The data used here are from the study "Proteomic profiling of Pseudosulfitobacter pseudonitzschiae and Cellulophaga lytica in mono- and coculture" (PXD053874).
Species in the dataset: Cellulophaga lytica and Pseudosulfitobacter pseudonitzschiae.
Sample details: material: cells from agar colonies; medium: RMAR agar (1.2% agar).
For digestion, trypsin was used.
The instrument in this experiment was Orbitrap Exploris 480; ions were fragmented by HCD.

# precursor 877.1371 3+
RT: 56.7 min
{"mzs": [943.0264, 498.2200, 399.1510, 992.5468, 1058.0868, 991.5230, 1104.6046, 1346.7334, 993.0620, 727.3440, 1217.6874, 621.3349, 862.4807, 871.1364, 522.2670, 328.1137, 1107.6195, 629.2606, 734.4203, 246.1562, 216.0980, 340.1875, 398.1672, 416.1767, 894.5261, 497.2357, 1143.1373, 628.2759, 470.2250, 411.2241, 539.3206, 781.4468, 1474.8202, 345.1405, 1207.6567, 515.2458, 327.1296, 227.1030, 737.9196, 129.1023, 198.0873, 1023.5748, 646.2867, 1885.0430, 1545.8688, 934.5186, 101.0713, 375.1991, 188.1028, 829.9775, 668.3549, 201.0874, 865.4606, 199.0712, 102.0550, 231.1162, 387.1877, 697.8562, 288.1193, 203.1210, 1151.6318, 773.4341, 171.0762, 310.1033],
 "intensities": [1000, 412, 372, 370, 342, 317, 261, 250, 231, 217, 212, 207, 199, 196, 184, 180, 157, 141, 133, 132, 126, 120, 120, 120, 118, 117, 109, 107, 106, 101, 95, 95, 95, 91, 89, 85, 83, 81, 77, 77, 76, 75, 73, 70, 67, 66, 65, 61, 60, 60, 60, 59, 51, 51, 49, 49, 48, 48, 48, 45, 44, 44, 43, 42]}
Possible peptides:
1) QSEAVMVPELAKELLEQIVFEAR 0.99
Formula: C117H193N29O37S; Precursor error: +2.3 ppm; Share of listed intensity explained: 85%; Source protein: Magnesium chelatase subunit Chll (Celly_2532, F0RIK5); Location: 273-295; Neutral mass: 2628.389 Da
Fragment annotation:
| m/z | ion |
|---|---|
| 101.0713 | a1 |
| 102.0550 | imm E |
| 188.1028 | y3^2+ |
| 198.0873 | b2-H2O |
| 199.0712 | b2-NH3 |
| 201.0874 | int. EA |
| 203.1210 | int. VM-CO |
| 216.0980 | b2 |
| 227.1030 | int. PE |
| 231.1162 | int. VM |
| 246.1562 | y2 |
| 288.1193 | int. SEA |
| 327.1296 | b3-H2O |
| 328.1137 | b3-NH3 |
| 340.1875 | int. PEL |
| 345.1405 | b3 |
| 375.1991 | y3 |
| 387.1877 | int. SEAV |
| 398.1672 | b4-H2O |
| 399.1510 | b4-NH3 |
| 411.2241 | int. PELA |
| 416.1767 | b4 |
| 497.2357 | b5-H2O |
| 498.2200 | b5-NH3 |
| 515.2458 | b5 |
| 522.2670 | y4 |
| 539.3206 | int. PELAK |
| 621.3349 | y5 |
| 628.2759 | b6-H2O |
| 629.2606 | b6-NH3 |
| 646.2867 | b6 |
| 697.8562 | b13-H2O^2+ |
| 727.3440 | b7-H2O |
| 734.4203 | y6 |
| 737.9196 | y12^2+ |
| 773.4341 | y13^2+ |
| 829.9775 | y14^2+ |
| 862.4807 | y7 |
| 871.1364 | precursor-H2O^3+ |
| 934.5186 | y16-NH3^2+ |
| 943.0264 | y16^2+ |
| 991.5230 | y8 |
| 1058.0868 | y18^2+ |
| 1104.6046 | y9 |
| 1107.6195 | y19^2+ |
| 1143.1373 | y20^2+ |
| 1207.6567 | y21^2+ |
| 1217.6874 | y10 |
| 1346.7334 | y11 |
| 1474.8202 | y12 |
| 1545.8688 | y13 |
| 1885.0430 | y16 |